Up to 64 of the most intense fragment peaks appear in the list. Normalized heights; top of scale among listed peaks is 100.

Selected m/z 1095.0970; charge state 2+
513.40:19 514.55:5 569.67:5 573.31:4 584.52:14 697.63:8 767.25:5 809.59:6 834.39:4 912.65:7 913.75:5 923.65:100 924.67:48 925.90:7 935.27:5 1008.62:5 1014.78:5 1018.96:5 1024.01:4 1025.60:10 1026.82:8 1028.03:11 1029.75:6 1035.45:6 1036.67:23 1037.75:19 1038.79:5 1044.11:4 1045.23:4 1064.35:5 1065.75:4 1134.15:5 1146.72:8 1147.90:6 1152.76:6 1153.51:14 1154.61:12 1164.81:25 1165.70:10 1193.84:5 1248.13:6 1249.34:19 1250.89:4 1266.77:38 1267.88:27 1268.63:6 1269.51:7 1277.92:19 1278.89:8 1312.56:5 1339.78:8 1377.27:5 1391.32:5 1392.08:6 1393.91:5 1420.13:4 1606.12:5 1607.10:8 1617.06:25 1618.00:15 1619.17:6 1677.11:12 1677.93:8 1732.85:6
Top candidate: DASALDPELLQLPELAPGALR
Posterior probability: 99%
Chemical formula: C97H161N25O32
Monoisotopic mass: 2188.1739 Da
Error: +2.5 ppm
Bond coverage: 8 of 20
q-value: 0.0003
Stretches of unproven order: D1-D6, P7-L9, P13-E14, P17-R21
Fragment assignments:
y9 923.65
y9 13C 924.67
b12 1266.77
b12 13C 1267.88
y11 1164.81
y15 1617.06
y10 1036.67
y12 1277.92
y10 13C 1037.75
y5 513.40
y15 13C 1618.00
y6 584.52
b16 1677.11
b10 1025.60
y11 13C 1165.70
y12 13C 1278.89
y7 697.63
y11-H2O 1146.72
b16 13C 1677.93
b9 912.65
y11-H2O 13C 1147.90
y8-NH3 809.59
y5 13C 514.55
b6 573.31

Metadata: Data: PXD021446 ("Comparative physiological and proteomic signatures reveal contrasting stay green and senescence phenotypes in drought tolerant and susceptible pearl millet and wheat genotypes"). The study's record names Triticum aestivum and [Pennisetum] glaucum subsp. monodii. SDS/phenol protein extraction, SDS-PAGE pre-fractionation, in-gel trypsin digestion; 1 µg peptides on EASY-Spray C18 50 cm column, 90 min gradient, nESI-MS/MS on LTQ Orbitrap Elite, top-20 CID data-dependent acquisition; NSAF label-free quantification. The sample: extract: total protein, SDS-PAGE pre-fractionated, in-gel tryptic digest. Proteolysis was carried out with trypsin. The fragmentation method was CID, and the measurements were made on LTQ Orbitrap Elite. The fragment scans are low resolution (about ±0.5 m/z).